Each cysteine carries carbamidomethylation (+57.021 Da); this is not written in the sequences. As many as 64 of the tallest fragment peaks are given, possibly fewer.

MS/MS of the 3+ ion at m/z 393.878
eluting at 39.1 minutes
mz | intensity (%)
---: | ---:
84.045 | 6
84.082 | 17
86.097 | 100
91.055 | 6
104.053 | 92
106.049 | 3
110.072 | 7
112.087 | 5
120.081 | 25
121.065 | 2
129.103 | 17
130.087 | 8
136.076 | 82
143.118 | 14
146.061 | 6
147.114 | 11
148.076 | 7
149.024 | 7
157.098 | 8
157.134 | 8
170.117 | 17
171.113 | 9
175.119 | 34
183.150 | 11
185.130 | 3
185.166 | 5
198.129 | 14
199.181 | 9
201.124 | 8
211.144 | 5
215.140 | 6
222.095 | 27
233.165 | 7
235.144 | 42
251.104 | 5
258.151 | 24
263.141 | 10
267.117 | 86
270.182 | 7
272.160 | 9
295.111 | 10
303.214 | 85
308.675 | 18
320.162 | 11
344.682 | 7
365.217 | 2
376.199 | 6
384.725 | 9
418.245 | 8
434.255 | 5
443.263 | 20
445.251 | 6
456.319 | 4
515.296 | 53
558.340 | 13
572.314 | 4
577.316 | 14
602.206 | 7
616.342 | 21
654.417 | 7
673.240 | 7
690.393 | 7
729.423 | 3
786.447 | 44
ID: MYVGLTPDKR
Conf.: 99%
Modified residues: none | Chemical formula: C52H86N14O15S | Theoretical neutral mass: 1178.6118 Da | Explained intensity: 75% | Protein: DNA topoisomerase 3-alpha (TOP3A, Q13472) | Position in protein: 549-558 | Protein's organism: Homo sapiens | Observed mass: 1178.612 Da | Order not fixed by the main ion series: M1-Y2
Fragment matches: 86.10 -> Imm-L/I | 104.05 -> Imm-M | 267.12 -> a2 | 303.21 -> y2 | 136.08 -> Imm-Y | 515.30 -> y4 | 786.45 -> y7 | 235.14 -> internal-YV-28 | 175.12 -> y1 | 258.15 -> y4^2+ | 616.34 -> y5 | 443.26 -> y8^2+ | 308.68 -> y5^2+ | 129.10 -> internal-VG-28 | 84.08 -> Imm-K-17 | 143.12 -> internal-GL-28 | 320.16 -> internal-YVG | 295.11 -> b2 | 263.14 -> internal-YV | 384.73 -> y7-18^2+ | 171.11 -> internal-GL | 272.16 -> internal-GLT | 157.10 -> internal-VG | 418.25 -> y3 | 270.18 -> internal-VGL | 215.14 -> internal-LT | 434.26 -> y8-18^2+ | 112.09 -> Imm-R-17 | 729.42 -> y6 | 365.22 -> y6^2+

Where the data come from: The sample was prepared from Homo sapiens. Digestion was done with trypsin. Fragmentation type: HCD.